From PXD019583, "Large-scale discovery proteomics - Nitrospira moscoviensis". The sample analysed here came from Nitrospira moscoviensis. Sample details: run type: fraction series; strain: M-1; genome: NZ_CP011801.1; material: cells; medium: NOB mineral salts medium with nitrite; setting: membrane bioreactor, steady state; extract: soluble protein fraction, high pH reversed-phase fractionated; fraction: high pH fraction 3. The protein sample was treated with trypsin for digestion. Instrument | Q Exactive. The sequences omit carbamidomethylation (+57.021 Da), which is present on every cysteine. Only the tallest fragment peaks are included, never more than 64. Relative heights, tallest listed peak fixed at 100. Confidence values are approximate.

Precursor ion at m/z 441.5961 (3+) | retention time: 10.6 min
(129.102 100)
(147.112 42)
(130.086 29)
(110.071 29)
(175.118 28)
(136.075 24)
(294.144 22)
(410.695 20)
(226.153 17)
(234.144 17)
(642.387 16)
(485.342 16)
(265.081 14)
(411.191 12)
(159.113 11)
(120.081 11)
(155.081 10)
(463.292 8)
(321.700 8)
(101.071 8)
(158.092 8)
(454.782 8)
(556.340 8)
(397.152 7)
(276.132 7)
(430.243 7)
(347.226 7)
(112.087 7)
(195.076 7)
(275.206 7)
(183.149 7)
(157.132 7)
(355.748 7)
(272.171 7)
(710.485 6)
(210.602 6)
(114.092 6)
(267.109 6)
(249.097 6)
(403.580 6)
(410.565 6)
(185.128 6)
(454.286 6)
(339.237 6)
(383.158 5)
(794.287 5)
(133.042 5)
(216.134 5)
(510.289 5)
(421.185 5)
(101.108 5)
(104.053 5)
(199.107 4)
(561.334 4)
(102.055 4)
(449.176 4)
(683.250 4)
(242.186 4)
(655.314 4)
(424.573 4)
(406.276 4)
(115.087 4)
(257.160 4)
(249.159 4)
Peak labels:
y1 +K 147.112
y2 +K 275.206
y4 +PI 485.342
y6 +PK 710.485
y6 2+ 355.748
y7 2+ +T 406.276
y8 2+ +N 463.292
y10 2+ +SV 556.340
y11 3+ +P 403.580
y1-H2O 129.102
y1-NH3 130.086
y8-H2O 2+ 454.286
y8-NH3 2+ 454.782
b2-NH3 195.076
int(KPI) 339.237
K immonium 101.108
Rank 1: NPSVNTPKPIKK - 0.99
Molecular formula: C59H103N17O17; Precursor mass error: -4.0 ppm; Bond coverage: 8 of 11; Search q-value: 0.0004; Organism: Nitrospira moscoviensis; Precursor neutral mass: 1321.766 Da